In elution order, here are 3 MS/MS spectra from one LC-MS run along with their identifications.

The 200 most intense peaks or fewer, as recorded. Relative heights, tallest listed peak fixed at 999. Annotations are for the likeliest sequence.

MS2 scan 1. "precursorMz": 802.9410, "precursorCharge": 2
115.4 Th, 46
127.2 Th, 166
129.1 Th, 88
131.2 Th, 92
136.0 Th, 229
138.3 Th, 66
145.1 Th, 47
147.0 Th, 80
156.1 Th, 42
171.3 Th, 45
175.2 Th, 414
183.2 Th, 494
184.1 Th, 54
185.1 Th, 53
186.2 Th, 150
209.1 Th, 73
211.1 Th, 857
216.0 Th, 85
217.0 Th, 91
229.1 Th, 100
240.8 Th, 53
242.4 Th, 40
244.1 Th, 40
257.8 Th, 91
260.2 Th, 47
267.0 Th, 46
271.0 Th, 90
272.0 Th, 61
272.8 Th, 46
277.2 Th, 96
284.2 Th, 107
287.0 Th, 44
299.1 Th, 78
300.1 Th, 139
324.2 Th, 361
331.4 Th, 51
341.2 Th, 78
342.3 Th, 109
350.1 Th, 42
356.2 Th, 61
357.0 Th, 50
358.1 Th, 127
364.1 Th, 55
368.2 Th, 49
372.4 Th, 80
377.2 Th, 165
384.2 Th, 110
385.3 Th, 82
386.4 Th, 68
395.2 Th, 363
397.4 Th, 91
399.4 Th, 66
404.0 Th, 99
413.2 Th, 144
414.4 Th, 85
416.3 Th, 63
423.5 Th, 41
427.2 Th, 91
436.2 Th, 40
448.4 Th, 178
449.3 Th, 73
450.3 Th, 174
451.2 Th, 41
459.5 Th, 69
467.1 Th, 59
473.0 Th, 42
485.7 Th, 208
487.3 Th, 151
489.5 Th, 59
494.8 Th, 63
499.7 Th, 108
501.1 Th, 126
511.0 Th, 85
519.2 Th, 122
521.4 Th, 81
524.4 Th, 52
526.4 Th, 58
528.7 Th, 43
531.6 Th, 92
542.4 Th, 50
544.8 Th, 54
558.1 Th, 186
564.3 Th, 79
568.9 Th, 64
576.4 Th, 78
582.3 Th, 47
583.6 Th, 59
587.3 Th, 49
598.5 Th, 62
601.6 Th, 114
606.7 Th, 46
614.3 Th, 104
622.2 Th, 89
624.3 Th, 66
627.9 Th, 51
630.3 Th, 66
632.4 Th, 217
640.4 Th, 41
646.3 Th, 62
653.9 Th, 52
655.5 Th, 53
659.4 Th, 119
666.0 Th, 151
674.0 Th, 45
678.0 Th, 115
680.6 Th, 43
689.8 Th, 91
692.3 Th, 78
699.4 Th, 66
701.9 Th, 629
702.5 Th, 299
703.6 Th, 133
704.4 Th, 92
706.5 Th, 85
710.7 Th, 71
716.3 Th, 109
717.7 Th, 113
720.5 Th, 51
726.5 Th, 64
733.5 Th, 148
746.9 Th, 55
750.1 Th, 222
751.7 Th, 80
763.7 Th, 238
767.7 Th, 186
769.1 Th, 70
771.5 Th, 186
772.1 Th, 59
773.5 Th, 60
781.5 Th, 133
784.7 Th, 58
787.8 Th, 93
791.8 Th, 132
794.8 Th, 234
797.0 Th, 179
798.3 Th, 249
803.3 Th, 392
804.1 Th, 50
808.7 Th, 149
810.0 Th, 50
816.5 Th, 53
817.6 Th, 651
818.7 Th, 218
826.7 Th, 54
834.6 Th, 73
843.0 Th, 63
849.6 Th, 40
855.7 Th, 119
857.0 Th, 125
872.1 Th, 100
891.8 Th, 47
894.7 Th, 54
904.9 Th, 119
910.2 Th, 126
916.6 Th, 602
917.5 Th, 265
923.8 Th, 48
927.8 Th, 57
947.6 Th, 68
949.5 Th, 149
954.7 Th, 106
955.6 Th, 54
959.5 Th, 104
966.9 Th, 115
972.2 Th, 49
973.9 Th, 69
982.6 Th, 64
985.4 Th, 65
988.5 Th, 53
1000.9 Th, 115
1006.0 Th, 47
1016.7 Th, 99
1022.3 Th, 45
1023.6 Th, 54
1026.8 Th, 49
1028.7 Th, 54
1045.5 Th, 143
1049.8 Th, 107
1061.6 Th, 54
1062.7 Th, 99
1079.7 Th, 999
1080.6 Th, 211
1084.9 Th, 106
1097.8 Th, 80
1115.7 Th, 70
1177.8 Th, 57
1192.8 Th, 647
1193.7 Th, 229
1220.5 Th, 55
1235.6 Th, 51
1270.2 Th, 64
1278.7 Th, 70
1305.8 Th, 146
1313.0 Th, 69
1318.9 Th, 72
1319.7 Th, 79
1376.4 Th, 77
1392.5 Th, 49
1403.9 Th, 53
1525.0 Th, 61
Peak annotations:
- y3 +TEK, 377.2
- y4 +A, 448.4
- y6 +LA, 632.4
- y8 +NA, 817.6
- y9 +V, 916.6
- y10 +Y, 1079.7
- y11 +L, 1192.8
- y12 +L, 1305.8
- y13^2 +P, 701.9
- y14^2 +M, 767.7
- b3 +AMP, 300.1
- b4 +L, 413.2
- b5 +L, 526.4
- y10-H2O, 1061.6
- b4-H2O, 395.2
- a2, 175.2
- immonium Y, 136.0
- y4 M+1, 449.3
- y8 M+1, 818.7
- y9 M+1, 917.5
- y10 M+1, 1080.6
- y11 M+1, 1193.7
Candidate peptides:
1. AMPLLYVNALAATEK	0.99
Modifications: none
Formula: C73H121N17O21S
Calculated monoisotopic mass: 1603.8644 Da
Bond coverage: 10 of 14

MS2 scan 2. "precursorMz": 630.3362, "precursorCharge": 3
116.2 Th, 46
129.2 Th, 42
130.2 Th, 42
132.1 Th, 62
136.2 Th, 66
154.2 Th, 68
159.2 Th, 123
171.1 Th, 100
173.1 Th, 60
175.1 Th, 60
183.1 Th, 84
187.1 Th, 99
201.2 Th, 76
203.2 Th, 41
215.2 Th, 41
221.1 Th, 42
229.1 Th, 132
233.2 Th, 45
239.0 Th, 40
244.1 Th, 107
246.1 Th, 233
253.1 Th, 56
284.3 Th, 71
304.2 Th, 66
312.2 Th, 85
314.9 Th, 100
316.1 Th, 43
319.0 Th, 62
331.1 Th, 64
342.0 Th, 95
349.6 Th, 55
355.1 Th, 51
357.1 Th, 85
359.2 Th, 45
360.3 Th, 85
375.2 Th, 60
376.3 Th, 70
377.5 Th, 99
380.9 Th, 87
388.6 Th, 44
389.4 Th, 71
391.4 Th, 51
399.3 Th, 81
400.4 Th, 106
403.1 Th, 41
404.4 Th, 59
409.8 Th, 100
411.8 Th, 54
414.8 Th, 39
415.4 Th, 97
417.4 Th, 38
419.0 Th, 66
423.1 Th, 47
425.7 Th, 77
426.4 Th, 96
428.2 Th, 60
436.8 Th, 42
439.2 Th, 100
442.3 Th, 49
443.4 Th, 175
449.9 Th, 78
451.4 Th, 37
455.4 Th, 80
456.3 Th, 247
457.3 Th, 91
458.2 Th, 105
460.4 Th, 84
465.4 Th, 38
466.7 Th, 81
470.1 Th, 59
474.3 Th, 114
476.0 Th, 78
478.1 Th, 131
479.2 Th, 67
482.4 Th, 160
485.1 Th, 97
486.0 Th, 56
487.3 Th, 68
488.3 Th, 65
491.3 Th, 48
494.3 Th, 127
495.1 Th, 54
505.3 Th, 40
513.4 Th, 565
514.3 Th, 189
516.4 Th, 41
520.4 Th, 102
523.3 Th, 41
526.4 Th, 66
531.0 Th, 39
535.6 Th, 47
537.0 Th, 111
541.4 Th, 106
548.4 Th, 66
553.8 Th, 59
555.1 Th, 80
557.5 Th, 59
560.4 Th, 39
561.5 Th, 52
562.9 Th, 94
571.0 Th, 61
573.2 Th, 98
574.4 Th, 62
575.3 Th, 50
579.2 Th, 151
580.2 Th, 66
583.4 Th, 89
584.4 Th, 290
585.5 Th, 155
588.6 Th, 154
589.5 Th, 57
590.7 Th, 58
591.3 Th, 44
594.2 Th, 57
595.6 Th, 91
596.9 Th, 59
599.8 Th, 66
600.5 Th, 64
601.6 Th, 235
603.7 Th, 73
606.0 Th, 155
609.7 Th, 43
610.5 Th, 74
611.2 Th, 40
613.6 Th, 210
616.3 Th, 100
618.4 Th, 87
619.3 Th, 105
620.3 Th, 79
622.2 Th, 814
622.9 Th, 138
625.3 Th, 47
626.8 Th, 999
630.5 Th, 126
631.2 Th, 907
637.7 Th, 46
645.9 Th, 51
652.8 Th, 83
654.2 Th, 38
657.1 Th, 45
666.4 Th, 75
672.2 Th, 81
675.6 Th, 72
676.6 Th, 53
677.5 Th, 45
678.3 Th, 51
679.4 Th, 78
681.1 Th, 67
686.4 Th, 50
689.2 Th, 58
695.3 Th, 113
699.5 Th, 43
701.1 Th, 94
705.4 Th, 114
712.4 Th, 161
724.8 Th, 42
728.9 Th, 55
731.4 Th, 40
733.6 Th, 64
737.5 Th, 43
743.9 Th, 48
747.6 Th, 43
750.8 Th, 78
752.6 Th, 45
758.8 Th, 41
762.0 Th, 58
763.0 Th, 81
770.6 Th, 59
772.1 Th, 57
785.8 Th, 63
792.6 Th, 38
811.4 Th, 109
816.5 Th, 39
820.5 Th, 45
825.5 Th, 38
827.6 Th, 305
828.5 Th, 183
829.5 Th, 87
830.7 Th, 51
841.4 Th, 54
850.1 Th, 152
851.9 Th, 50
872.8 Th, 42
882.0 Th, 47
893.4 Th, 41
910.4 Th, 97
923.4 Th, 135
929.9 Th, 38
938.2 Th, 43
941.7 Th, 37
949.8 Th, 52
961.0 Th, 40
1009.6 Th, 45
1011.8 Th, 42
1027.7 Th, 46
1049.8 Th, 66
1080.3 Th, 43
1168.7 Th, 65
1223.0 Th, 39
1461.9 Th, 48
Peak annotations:
- y1 +R, 175.1
- y2 +A, 246.1
- y3 +I, 359.2
- y4 +P, 456.3
- y5 +G, 513.4
- y6 +A, 584.4
- y7 +Q, 712.4
- y8 +D, 827.6
- y10 +SL, 1027.7
- b2 +WG, 244.1
- b3 +I, 357.1
- b5 +IA, 541.4
- y2-NH3, 229.1
- b6-H2O, 686.4
- immonium W, 159.2
- y4 M+1, 457.3
- y8 M+1, 828.5
Candidate peptides:
1. WGIIAYASSLDQAGPIAR	0.99
Modifications: none
Formula: C86H133N23O25
Calculated monoisotopic mass: 1887.9843 Da
Bond coverage: 12 of 17

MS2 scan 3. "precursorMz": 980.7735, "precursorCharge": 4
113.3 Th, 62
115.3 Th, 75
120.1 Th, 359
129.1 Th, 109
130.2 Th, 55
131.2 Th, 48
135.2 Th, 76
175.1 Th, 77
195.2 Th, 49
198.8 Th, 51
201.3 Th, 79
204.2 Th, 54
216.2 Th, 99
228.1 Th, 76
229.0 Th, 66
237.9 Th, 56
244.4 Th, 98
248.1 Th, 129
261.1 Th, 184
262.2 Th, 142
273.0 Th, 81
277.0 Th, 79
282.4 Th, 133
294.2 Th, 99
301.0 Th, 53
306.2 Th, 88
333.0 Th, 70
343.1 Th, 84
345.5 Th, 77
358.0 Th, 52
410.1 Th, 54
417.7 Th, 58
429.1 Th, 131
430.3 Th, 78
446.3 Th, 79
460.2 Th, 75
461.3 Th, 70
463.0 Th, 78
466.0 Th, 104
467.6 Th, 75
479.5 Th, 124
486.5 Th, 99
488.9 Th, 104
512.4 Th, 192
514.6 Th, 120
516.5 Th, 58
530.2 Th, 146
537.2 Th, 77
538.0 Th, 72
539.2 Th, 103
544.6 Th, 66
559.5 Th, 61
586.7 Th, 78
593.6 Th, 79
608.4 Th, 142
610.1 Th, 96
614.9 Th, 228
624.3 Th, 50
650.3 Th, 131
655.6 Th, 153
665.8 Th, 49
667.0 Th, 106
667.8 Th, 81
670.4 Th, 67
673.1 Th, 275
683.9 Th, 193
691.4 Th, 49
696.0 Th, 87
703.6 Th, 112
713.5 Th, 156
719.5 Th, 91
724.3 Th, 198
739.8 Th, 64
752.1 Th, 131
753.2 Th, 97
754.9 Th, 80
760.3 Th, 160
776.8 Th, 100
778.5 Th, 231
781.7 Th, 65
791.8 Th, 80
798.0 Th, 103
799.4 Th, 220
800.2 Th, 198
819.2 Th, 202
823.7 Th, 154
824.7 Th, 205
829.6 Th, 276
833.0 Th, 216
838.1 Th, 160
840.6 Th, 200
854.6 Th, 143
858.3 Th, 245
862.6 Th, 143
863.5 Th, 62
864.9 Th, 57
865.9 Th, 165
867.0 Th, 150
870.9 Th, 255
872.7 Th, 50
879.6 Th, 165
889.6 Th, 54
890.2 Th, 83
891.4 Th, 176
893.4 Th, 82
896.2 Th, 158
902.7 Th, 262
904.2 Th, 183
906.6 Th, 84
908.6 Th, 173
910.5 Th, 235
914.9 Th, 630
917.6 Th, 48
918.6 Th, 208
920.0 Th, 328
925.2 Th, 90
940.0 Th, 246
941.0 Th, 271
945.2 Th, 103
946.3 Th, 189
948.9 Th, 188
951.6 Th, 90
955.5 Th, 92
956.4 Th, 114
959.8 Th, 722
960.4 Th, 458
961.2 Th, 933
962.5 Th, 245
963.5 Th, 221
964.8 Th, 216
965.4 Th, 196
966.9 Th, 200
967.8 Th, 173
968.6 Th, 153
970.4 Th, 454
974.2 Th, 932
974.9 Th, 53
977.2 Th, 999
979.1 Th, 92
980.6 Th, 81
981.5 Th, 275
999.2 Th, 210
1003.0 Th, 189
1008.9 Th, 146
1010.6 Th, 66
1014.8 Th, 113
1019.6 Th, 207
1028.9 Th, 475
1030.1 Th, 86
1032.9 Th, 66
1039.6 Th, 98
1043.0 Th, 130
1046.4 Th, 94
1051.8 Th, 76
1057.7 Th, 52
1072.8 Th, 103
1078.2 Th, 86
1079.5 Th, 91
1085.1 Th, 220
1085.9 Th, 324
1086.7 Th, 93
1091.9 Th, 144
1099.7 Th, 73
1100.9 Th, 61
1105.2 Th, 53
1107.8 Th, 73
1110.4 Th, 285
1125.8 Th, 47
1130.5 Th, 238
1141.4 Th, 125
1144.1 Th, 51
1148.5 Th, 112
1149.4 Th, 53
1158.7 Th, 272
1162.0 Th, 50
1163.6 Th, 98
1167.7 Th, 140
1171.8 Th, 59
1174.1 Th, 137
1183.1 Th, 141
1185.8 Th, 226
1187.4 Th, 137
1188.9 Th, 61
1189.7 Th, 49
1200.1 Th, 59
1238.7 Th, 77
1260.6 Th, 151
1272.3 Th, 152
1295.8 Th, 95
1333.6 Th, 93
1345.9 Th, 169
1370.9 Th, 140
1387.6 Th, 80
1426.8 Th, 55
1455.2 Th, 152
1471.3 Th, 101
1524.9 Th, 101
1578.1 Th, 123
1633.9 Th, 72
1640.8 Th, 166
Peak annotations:
- y5, 537.2
- y6 +A, 608.4
- y8 +GL, 778.5
- y10 +PV, 974.2
- y12 +PN, 1185.8
- b13, 1370.9
- b18^2, 914.9
- b20^2 +VE, 1028.9
- b21^2 +L, 1085.1
- b22^2 +F, 1158.7
- b23^2 +G, 1187.4
- y1-H2O, 129.1
- b11-NH3 or y12-H2O, 1167.7
- immonium F, 120.1
Candidate peptides:
1. GLSLLPPRRPPADDASLAVELFGQSFPNPVGLAAGFDK	0.90
Modifications: none
Formula: C179H279N47O52
Calculated monoisotopic mass: 3919.0632 Da
Bond coverage: 11 of 37

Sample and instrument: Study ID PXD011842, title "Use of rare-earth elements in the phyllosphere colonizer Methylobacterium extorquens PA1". The sample originates from Methylorubrum extorquens PA1. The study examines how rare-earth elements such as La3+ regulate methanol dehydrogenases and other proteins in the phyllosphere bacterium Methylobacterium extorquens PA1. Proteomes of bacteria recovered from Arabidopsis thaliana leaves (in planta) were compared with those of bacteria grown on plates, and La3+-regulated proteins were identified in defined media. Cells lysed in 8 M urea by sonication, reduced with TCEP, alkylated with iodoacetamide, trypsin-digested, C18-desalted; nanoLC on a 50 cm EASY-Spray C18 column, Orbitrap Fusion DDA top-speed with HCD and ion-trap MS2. Sample details: strain: PA1; material: bacterial cells; setting: in planta (Arabidopsis thaliana phyllosphere). Digestion was done with trypsin. MS instrument: Orbitrap Fusion | fragmentation: HCD. Low-resolution MS/MS; allow 0.5 m/z on fragment masses.